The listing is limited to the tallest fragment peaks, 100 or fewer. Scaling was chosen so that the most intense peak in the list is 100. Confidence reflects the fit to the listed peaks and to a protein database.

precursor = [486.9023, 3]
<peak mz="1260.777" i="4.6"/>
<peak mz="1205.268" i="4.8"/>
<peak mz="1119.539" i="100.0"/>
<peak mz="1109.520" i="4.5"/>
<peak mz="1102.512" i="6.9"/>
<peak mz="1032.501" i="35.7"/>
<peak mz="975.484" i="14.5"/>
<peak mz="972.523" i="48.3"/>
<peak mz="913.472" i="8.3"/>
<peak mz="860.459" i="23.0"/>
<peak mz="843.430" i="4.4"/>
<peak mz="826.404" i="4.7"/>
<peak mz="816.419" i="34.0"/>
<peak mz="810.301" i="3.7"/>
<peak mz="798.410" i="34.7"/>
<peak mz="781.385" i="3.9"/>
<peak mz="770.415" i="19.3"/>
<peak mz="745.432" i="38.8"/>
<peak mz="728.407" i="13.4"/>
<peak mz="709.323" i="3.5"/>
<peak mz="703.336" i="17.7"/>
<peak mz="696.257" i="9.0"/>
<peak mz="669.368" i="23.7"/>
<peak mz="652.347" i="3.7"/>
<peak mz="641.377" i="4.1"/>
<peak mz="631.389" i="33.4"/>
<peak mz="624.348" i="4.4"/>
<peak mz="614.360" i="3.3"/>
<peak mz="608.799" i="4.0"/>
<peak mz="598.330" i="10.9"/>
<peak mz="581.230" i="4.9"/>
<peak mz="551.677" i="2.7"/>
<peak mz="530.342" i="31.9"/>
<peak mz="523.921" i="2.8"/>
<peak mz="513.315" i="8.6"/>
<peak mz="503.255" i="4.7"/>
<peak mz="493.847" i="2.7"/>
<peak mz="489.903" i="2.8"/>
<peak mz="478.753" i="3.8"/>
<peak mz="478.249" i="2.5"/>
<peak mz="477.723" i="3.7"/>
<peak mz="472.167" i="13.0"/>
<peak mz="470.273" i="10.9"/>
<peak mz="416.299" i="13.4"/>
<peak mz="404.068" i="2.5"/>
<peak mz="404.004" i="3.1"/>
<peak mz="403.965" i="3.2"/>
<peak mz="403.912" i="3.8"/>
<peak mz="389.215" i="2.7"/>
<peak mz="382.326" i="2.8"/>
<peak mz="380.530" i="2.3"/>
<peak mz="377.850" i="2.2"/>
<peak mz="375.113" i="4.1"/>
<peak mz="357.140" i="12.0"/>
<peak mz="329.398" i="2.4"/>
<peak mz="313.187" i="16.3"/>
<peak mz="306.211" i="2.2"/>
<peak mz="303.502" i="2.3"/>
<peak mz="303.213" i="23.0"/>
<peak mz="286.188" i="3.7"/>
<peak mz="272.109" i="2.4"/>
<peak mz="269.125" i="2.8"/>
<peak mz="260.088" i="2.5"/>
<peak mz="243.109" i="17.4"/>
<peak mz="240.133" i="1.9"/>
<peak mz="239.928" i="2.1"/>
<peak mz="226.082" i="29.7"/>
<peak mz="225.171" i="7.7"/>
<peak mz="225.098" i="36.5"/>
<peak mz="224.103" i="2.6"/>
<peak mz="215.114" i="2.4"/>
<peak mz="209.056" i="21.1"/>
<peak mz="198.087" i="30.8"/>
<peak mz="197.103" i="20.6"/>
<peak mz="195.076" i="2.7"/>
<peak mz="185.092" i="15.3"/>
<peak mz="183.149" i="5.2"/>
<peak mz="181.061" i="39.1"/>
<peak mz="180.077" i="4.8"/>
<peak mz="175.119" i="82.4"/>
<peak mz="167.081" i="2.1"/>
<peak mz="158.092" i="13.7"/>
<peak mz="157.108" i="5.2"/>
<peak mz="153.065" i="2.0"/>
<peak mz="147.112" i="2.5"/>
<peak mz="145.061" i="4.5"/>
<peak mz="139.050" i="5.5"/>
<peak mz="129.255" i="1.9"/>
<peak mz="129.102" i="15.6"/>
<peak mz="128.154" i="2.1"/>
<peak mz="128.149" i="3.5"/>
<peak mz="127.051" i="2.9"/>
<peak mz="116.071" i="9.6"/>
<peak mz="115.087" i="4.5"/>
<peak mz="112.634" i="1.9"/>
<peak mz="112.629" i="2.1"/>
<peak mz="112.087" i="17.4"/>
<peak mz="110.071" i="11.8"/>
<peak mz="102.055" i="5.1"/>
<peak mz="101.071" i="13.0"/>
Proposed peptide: QNPSGDDNTNIKR
Reliability: 99%
Competing matches: none close
Elemental formula: C57H95N21O24
Bonds covered: 11 of 12
Precursor neutral mass: 1457.685 Da
Annotated peaks: 175.119 (y1), 303.213 (y2), 416.299 (y3), 530.342 (y4), 631.389 (y5), 745.432 (y6), 860.459 (y7), 975.484 (y8), 1032.501 (y9), 1119.539 (y10), 608.799 (y11++), 243.109 (b2), 157.108 (y1-H2O), 158.092 (y1-NH3), 286.188 (y2-NH3), 513.315 (y4-NH3), 614.360 (y5-NH3), 728.407 (y6-NH3), 843.430 (y7-NH3), 1102.512 (y10-NH3), 225.098 (b2-H2O), 226.082 (b2-NH3), 581.230 (b6-H2O), 696.257 (b7-H2O), 810.301 (b8-H2O), 101.071 (a1), 215.114 (a2), 127.051 (internal-SG-H2O), 145.061 (internal-SG), 167.081 (internal-PS-H2O), 185.092 (internal-PS), 260.088 (internal-SGD), 357.140 (internal-PSGD), 375.113 (internal-SGDD), 472.167 (internal-PSGDD), 112.087 (R-NH3 immonium)

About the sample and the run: The sample originates from Schistosoma mansoni. The enzyme used for digestion was trypsin.